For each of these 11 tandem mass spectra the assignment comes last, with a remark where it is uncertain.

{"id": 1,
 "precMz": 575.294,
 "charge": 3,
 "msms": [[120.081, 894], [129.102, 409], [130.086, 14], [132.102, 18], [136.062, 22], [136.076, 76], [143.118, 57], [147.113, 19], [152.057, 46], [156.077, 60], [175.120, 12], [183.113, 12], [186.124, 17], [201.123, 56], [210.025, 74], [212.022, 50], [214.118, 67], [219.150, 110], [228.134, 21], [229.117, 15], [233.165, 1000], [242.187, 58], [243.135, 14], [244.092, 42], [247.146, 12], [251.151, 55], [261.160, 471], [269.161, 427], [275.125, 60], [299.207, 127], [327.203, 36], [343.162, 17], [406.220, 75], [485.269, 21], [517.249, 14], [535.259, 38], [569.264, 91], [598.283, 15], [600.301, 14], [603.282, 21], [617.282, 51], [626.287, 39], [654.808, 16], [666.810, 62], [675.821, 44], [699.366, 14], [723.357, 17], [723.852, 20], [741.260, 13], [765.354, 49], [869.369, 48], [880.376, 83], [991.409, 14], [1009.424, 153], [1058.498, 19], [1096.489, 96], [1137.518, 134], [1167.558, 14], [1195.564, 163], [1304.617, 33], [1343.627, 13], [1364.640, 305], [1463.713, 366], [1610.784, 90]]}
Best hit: IFVGGIKEDTEEHHL - firm, 98%
Fragment annotation: 132.102 is y1; 269.161 is y2; 406.220 is y3; 535.259 is y4; 765.354 is y6; 880.376 is y7; 1009.424 is y8; 1137.518 is y9; 569.264 is y9(2+); 1364.640 is y12; 1463.713 is y13; 1610.784 is y14; 261.160 is b2; 251.151 is y2-H2O; 517.249 is y4-H2O; 991.409 is y8-H2O; 723.357 is y13-H2O(2+); 723.852 is y13-NH3(2+); 233.165 is a2; 214.118 is internal VGG; 219.150 is internal FV-CO; 228.134 is internal GGI; 242.187 is internal IK; 247.146 is internal FV; 275.125 is internal HH; 299.207 is internal GIK; 327.203 is internal VGGI; 120.081 is Imm-F

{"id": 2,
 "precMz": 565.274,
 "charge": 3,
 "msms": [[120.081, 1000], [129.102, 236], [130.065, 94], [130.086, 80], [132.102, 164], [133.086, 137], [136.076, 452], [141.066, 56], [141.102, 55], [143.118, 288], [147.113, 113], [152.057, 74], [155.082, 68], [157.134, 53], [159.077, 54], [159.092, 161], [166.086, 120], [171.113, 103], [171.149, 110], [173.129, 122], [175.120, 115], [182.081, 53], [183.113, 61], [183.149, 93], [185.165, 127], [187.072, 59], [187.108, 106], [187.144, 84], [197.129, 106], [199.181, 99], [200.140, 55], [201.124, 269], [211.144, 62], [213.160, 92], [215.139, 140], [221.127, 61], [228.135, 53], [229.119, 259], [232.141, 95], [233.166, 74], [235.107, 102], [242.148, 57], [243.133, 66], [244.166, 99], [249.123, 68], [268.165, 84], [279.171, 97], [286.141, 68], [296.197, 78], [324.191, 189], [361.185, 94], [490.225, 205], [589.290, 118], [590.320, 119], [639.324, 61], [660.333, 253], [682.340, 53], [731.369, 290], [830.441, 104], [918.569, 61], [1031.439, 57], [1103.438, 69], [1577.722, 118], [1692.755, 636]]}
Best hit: ADDNFSTIVAAVEEGR - firm, 99%
Fragment annotation: 175.120 is y1; 232.141 is y2; 361.185 is y3; 490.225 is y4; 589.290 is y5; 660.333 is y6; 731.369 is y7; 830.441 is y8; 187.072 is b2; 286.141 is y5-H2O(2+); 159.077 is a2; 242.148 is internal VAA; 120.081 is Imm-F

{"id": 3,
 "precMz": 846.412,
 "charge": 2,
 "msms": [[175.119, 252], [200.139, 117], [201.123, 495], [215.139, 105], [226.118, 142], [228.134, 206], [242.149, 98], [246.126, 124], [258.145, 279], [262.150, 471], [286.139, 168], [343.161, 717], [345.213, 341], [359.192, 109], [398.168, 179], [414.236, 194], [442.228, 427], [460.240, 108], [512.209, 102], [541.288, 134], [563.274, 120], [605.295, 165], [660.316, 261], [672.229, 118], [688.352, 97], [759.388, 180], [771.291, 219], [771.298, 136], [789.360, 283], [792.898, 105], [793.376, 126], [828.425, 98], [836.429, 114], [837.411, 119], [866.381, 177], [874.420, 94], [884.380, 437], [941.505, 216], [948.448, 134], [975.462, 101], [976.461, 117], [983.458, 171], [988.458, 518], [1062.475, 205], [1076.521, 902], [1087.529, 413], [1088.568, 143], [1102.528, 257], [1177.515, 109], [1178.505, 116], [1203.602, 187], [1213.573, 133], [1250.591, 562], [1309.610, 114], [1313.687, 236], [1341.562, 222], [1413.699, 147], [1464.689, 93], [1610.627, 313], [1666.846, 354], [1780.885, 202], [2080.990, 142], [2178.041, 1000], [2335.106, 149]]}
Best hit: (+57.02)-LGDVYVNDAFGTAHR - fair, 70%
Fragment annotation: 175.119 is y1; 541.288 is y5; 688.352 is y6; 759.388 is y7; 874.420 is y8; 988.458 is y9; 1087.529 is y10; 1250.591 is y11; 1464.689 is y13; 228.134 is b2; 343.161 is b3; 442.228 is b4; 605.295 is b5; 1309.610 is b12; 200.139 is a2; 414.236 is a4; 837.411 is precursor-H2O(2+)

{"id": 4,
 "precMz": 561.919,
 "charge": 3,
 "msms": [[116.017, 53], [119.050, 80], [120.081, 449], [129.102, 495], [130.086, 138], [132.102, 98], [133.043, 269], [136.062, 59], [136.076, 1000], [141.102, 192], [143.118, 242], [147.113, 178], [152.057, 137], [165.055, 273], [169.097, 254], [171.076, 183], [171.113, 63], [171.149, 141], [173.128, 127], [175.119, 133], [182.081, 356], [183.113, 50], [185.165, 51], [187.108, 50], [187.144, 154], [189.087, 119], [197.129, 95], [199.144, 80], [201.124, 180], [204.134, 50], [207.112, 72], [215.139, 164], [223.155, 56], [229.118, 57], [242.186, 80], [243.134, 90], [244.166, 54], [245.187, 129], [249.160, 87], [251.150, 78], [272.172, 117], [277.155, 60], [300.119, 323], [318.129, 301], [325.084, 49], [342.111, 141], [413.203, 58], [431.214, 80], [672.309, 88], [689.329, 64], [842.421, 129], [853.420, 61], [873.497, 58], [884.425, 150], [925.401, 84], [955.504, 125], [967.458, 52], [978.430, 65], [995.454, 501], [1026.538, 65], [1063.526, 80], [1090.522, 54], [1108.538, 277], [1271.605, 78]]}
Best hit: KDHADVSNQLYAC(+57.02)Y - good, 90%
Fragment annotation: 182.081 is y1; 342.111 is y2; 995.454 is b9; 1108.538 is b10; 1271.605 is b11; 978.430 is b9-NH3; 1090.522 is b10-H2O; 967.458 is a9; 133.043 is Imm-C(cam); 136.076 is Imm-Y

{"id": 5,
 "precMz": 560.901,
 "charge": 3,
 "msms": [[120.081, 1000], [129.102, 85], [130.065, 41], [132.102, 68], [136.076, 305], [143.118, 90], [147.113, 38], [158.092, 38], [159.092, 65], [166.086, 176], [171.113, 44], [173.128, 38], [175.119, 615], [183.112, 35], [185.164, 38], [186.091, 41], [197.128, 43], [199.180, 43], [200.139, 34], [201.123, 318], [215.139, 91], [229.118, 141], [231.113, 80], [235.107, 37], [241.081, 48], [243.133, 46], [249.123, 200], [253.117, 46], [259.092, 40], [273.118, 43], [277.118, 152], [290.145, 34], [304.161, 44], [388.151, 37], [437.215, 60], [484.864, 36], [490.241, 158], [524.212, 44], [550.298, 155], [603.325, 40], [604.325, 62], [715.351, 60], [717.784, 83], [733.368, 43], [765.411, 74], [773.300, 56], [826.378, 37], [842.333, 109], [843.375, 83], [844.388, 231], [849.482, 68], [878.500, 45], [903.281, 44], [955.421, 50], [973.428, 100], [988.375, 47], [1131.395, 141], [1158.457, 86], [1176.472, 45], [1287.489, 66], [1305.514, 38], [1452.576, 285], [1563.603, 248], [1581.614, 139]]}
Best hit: VEFEELC(+57.02)ADLFDR and a calcium ion in place of two protons (+37.947 Da), position not fixed by the fragments - good, 90%
Fragment annotation: 175.119 is y1; 290.145 is y2; 437.215 is y3; 550.298 is y4; 524.212 is y8(2+); 1176.472 is y9; 1305.514 is y10; 1452.576 is y11; 484.864 is y11(3+); 1581.614 is y12; 229.118 is b2; 1131.395 is b9; 158.092 is y1-NH3; 273.118 is y2-NH3; 1158.457 is y9-H2O; 1287.489 is y10-H2O; 717.784 is y11-H2O(2+); 1563.603 is y12-H2O; 201.123 is a2; 215.139 is internal EL-CO; 241.081 is internal EE-H2O; 243.133 is internal EL; 249.123 is internal EF-CO; 259.092 is internal EE; 277.118 is internal EF; 120.081 is Imm-F

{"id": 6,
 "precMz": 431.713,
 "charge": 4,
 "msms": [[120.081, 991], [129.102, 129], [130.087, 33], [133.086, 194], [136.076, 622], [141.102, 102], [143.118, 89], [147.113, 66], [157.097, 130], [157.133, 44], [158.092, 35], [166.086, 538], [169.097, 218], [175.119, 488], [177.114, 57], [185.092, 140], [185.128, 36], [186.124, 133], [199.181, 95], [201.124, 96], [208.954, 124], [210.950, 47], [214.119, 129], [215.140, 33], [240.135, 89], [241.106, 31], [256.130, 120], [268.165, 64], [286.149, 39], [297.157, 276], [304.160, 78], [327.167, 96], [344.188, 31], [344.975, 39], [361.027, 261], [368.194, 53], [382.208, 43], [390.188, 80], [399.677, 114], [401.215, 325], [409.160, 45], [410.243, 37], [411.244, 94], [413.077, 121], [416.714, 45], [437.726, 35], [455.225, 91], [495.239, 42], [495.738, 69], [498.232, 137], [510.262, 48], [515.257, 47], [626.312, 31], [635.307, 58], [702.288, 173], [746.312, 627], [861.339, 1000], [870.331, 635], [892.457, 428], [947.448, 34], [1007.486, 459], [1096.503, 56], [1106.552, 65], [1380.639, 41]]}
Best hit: SPAAQYVDLLLNPER with a calcium ion in place of two protons (+37.947 Da) (unlocalised) - good, 90%
Fragment annotation: 175.119 is y1; 304.160 is y2; 401.215 is y3; 515.257 is y4; 1007.486 is y8; 1106.552 is y9; 635.307 is y10(2+); 185.092 is b2; 256.130 is b3; 327.167 is b4; 455.225 is b5; 870.331 is b8; 1096.503 is b10; 158.092 is y1-NH3; 286.149 is y2-H2O; 498.232 is y4-NH3; 495.239 is y8-H2O(2+); 495.738 is y8-NH3(2+); 626.312 is y10-H2O(2+); 1380.639 is y11-NH3; 157.097 is a2; 240.135 is internal PAA; 368.194 is internal PAAQ; 136.076 is Imm-Y

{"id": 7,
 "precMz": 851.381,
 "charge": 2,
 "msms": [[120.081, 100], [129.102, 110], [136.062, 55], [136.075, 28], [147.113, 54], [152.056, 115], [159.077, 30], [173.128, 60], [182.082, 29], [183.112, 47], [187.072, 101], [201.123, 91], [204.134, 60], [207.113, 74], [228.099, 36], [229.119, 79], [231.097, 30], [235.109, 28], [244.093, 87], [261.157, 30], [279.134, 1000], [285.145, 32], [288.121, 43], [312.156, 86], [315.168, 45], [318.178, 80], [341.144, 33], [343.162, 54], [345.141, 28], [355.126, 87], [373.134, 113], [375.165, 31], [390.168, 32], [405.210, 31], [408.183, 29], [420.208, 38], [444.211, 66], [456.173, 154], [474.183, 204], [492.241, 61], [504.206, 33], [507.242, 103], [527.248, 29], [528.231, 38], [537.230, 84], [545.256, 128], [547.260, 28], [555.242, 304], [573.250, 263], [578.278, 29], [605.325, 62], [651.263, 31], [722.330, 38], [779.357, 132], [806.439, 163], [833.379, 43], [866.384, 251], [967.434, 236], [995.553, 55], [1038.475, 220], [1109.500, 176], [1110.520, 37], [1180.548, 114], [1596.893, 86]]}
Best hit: GTSFEAAATSGGSASSE(+57.02)K - fair, 75%
Fragment annotation: 147.113 is y1; 420.208 is y3; 507.242 is y4; 578.278 is y5; 722.330 is y7; 779.357 is y8; 866.384 is y9; 967.434 is y10; 1038.475 is y11; 1109.500 is y12; 1180.548 is y13; 159.077 is b2; 129.102 is y1-H2O; 315.168 is y2-H2O; 228.099 is b3-H2O; 375.165 is b4-H2O; 504.206 is b5-H2O; 343.162 is internal EAAA; 120.081 is Imm-F

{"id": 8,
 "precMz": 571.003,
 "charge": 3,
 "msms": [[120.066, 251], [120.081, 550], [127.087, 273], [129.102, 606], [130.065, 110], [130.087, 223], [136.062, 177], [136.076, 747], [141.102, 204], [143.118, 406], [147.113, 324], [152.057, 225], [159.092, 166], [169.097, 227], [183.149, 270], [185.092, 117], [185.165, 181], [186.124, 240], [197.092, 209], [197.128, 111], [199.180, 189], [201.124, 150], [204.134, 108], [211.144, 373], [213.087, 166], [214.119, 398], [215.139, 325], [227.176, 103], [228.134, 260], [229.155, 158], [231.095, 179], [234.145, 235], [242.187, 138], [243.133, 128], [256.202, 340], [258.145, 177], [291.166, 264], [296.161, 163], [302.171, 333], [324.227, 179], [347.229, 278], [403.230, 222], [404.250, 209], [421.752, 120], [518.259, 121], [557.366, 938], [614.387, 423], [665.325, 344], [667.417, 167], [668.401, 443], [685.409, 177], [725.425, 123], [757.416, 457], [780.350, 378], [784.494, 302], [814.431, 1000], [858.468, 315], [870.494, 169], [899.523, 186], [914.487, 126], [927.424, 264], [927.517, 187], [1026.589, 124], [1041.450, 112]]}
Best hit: (+57.02)-KKELEEIVQPIISK - speculative, 35%; alternatively K(+57.02)KELEEIVQPIISK - speculative, 30%
Localization is not certain.
Fragment annotation for the leading candidate: 147.113 is y1; 234.145 is y2; 347.229 is y3; 557.366 is y5; 784.494 is y7; 186.124 is b1; 814.431 is b6; 927.517 is b7; 1026.589 is b8; 129.102 is y1-H2O; 130.087 is y1-NH3; 667.417 is y6-H2O; 668.401 is y6-NH3; 899.523 is a7; 324.227 is internal PII

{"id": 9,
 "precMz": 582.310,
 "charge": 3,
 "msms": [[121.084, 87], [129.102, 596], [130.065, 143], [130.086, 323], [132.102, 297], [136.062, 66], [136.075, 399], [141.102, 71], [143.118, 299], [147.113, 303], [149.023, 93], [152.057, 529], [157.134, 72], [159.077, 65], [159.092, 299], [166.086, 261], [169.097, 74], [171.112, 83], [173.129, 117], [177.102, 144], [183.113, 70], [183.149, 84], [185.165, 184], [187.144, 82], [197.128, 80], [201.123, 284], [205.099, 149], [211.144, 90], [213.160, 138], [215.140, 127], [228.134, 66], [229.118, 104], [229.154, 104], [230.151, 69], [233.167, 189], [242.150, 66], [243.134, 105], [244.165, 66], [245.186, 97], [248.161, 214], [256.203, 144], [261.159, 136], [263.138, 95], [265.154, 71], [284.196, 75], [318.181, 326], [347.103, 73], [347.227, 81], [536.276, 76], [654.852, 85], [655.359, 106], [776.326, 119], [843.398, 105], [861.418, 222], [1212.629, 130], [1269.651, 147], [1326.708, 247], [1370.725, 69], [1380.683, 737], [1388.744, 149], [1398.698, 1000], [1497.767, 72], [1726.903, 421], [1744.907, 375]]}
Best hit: not identified

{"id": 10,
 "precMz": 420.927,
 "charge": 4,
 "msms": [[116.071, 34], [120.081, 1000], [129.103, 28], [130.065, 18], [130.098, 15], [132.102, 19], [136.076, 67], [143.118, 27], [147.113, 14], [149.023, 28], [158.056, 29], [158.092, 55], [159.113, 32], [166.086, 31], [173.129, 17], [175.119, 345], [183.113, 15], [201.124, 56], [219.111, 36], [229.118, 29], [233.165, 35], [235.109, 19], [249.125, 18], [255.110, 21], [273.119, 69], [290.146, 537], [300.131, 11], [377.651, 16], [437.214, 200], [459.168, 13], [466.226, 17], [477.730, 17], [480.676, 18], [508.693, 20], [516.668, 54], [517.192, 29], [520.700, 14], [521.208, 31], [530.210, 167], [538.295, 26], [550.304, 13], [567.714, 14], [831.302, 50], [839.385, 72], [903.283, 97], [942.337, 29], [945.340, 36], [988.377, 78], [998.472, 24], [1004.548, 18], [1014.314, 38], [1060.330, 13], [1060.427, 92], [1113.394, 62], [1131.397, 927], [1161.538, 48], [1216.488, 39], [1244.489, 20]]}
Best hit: VEFEELC(+57.02)ADLFDR + a calcium ion in place of two protons (+37.947 Da) (site open) - good, 90%
Fragment annotation: 175.119 is y1; 290.146 is y2; 437.214 is y3; 219.111 is y3(2+); 550.304 is y4; 229.118 is b2; 945.340 is b7; 1131.397 is b9; 1244.489 is b10; 158.092 is y1-NH3; 273.119 is y2-NH3; 1113.394 is b9-H2O; 201.124 is a2; 1216.488 is a10; 120.081 is Imm-F

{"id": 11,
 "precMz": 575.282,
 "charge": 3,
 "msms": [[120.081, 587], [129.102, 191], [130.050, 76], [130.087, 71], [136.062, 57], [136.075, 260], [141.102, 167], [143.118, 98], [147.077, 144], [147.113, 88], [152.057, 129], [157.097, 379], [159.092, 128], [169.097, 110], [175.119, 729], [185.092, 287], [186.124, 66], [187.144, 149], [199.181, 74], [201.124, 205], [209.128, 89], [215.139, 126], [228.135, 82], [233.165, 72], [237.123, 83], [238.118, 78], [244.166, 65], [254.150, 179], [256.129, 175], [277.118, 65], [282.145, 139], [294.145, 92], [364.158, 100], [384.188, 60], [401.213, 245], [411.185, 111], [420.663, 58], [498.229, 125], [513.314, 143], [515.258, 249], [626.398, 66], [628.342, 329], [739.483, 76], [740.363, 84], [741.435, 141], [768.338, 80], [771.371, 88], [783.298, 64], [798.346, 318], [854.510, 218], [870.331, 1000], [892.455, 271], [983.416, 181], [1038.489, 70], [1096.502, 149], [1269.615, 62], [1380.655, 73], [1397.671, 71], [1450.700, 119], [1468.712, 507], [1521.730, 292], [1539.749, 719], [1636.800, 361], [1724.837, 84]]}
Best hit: SPAAQYVDLLLNPER + a calcium ion in place of two protons (+37.947 Da) (site open) - good, 90%
Fragment annotation: 175.119 is y1; 401.213 is y3; 515.258 is y4; 628.342 is y5; 854.510 is y7; 1269.615 is y10; 1397.671 is y11; 1468.712 is y12; 1539.749 is y13; 1636.800 is y14; 185.092 is b2; 256.129 is b3; 870.331 is b8; 983.416 is b9; 1096.502 is b10; 384.188 is y3-NH3; 498.229 is y4-NH3; 1380.655 is y11-NH3; 1450.700 is y12-H2O; 1521.730 is y13-H2O; 238.118 is b3-H2O; 157.097 is a2; 228.135 is a3; 141.102 is internal PA-CO; 169.097 is internal PA; 136.075 is Imm-Y

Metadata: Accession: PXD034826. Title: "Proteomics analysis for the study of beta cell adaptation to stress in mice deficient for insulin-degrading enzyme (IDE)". Sample origin: Mus musculus. For digestion, trypsin was used. The data come from timsTOF. Processing: isotope clusters collapsed and converted to charge 1; other peaks left as measured.